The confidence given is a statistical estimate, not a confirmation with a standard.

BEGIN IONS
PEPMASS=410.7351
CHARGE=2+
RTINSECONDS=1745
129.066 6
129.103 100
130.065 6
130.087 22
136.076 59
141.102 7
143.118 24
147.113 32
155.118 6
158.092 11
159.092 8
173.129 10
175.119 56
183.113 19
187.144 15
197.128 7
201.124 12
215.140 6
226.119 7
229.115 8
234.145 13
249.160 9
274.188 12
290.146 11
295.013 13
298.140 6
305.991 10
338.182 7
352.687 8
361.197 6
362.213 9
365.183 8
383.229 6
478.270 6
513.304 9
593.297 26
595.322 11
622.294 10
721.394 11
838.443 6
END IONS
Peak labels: {"y1-H2O": 129.103, "y1-NH3": 130.087, "y1": 147.113, "y2": 234.145, "y6-NH3²⁺": 352.687, "y6²⁺": 361.197, "y3": 365.183, "y4": 478.270, "y5": 593.297, "y6": 721.394}
Putative peptide: VKDLMSK
Confidence: 0.99
PTMs: none; Formula: C35H65N9O11S; Calculated mass: 819.4524 Da; Bonds covered: 6 of 6; From protein: Phosphoglycerate kinase 1 (PGK1, P00558); Residues: 266-272; Precursor neutral mass: 819.456 Da; Peptide ends: one end was not made by the enzyme; Order not shown by the fragments: none

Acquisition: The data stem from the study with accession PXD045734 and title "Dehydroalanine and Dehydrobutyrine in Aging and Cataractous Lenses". The sample was obtained from Homo sapiens. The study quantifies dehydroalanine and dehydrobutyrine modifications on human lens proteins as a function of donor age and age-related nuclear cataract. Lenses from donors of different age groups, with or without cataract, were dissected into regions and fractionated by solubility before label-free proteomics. Sample conditions: material: lens fiber cells; extract: urea-insoluble fraction; lens region: cortex. The protease here was trypsin. The instrument was Q Exactive, and the fragmentation method was HCD.